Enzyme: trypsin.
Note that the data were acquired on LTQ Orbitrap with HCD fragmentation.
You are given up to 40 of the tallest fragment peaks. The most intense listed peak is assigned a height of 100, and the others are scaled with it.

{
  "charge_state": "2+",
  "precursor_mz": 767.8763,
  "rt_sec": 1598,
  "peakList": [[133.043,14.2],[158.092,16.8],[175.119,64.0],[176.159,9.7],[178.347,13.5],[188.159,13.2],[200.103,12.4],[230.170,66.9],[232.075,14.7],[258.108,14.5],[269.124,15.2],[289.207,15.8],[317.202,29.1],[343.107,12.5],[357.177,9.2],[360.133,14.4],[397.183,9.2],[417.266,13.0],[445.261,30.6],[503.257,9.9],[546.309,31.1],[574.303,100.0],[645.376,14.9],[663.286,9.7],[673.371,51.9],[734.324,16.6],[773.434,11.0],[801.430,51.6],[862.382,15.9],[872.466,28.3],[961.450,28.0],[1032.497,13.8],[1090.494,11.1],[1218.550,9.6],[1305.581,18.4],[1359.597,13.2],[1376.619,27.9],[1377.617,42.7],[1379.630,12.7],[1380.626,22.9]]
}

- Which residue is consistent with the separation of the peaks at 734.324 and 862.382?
  For a gap of 128.058, the match is glutamine (Q), with residue mass 128.059.

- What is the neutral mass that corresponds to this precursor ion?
  1533.738 Da, the result of (m/z minus 1.00728) times 2.

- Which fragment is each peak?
  133.043: Imm-C(cam)
158.092: y1-NH3
175.119: y1
200.103: QA internal
230.170: whole tag
232.075: AC[Carbamidomethyl] internal
258.108: QE internal
289.207: a1
317.202: b1
357.177: QEV internal
360.133: QAC[Carbamidomethyl] internal
417.266: a2
445.261: b2
503.257: y4
546.309: a3
574.303: b3
645.376: a4
663.286: y5
673.371: b4
734.324: y6
773.434: a5
801.430: b5
862.382: y7
872.466: b6
961.450: y8
1032.497: b7
1090.494: y9
1218.550: y10

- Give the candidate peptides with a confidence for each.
  [TMT6plex]-SQEVQAC[Carbamidomethyl]AQER, 0.99

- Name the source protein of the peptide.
  Nuclear apoptosis-inducing factor 1 (NAIF1, Q69YI7, Homo sapiens), residues 260 to 270 (other genes whose proteins hold it: 1).